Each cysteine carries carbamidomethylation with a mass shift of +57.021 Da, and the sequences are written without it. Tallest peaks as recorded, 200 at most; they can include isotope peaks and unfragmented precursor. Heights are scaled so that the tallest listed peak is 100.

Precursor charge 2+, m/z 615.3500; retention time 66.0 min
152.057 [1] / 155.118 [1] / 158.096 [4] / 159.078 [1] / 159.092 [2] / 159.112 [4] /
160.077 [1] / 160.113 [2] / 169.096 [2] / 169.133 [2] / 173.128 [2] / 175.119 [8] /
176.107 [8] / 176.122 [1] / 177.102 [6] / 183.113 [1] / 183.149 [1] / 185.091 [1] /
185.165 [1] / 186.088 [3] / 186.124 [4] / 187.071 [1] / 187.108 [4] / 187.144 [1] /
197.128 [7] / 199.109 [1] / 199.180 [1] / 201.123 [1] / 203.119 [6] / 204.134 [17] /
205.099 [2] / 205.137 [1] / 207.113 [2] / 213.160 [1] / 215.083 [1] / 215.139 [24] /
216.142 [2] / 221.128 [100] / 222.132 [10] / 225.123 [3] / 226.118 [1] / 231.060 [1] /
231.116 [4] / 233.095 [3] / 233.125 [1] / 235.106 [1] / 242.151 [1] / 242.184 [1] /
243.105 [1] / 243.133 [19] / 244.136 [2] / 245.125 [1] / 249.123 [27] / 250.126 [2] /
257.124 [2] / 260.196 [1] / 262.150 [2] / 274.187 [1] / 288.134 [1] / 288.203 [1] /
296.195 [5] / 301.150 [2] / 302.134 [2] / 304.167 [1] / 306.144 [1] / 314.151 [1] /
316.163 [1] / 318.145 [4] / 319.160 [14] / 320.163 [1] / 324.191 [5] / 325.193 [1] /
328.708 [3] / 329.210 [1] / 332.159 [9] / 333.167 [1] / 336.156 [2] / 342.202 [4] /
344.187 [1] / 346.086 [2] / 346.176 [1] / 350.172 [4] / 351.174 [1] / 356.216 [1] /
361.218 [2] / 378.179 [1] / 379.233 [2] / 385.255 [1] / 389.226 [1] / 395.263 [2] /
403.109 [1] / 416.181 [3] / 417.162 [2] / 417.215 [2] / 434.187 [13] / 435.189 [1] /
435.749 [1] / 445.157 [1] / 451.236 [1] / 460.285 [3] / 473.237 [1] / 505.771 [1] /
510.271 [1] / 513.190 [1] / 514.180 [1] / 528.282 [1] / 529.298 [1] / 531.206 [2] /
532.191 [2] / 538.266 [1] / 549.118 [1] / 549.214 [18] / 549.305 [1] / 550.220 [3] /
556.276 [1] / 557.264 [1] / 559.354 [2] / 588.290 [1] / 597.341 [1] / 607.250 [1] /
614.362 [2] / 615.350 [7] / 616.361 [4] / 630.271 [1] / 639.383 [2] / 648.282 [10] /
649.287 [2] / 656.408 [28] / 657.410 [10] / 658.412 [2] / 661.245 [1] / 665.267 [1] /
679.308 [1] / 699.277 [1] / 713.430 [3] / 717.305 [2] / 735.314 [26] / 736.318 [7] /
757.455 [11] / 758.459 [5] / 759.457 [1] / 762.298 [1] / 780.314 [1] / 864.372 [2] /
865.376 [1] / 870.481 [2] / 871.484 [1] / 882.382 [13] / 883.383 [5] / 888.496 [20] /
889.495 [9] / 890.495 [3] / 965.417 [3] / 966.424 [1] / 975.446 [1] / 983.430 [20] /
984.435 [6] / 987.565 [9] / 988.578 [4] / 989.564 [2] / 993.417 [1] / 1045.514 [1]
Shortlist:
- ELVMTPVVVSR, probability 0.99
PTMs: none; Intensity explained: 30%; Bond coverage: 9 of 10; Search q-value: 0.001; Order not fixed by the main ion series: E1-L2
Peak identities:
mz,ion
175.119,y(1)
262.150,y(2)
361.218,y(3)
460.285,y(4)
559.354,y(5)
656.408,y(6)
328.708,y(6) 2+
757.455,y(7)
379.233,y(7) 2+
888.496,y(8)
987.565,y(9)
243.133,b(2)
342.202,b(3)
473.237,b(4)
245.125,y(2)-NH3
639.383,y(6)-NH3
870.481,y(8)-H2O
435.749,y(8)-H2O 2+
225.123,b(2)-H2O
324.191,b(3)-H2O
556.276,b(5)-H2O
215.139,a(2)
615.350,p 2+
296.195,int. PVV
395.263,int. PVVV
176.122,y(1) isotope
216.142,a(2) isotope
244.136,b(2) isotope
325.193,b(3)-H2O isotope
329.210,y(6) 2+ isotope
657.410,y(6) isotope
658.412,y(6) 2nd isotope
758.459,y(7) isotope
759.457,y(7) 2nd isotope
871.484,y(8)-H2O isotope
889.495,y(8) isotope
890.495,y(8) 2nd isotope

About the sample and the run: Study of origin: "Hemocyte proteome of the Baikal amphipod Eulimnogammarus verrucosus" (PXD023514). Conditions of this sample: organism: Eulimnogammarus verrucosus; material: hemocytes. The protease used was trypsin. Which instrument? Q Exactive.